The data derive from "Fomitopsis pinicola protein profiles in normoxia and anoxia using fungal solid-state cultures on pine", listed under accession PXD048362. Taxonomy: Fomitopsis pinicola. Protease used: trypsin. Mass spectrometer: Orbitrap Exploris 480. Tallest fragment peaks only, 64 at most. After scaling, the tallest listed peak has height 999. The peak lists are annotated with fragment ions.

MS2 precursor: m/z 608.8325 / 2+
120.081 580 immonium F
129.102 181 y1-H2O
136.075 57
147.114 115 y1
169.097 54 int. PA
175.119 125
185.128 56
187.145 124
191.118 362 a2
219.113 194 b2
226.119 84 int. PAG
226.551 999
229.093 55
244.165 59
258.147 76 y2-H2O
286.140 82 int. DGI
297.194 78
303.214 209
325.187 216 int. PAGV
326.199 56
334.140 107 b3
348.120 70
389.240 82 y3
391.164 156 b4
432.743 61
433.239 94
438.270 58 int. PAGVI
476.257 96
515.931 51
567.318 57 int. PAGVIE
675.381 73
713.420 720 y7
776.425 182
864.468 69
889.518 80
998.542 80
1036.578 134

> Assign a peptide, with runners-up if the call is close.
  AFDGIPAGVIEK | 0.99

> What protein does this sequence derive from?
Cystathionine gamma-synthase (FOMPIDRAFT_1117792, S8FNA6, Fomitopsis schrenkii), residues 280 to 291.

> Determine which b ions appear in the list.
b2, b3 and b4.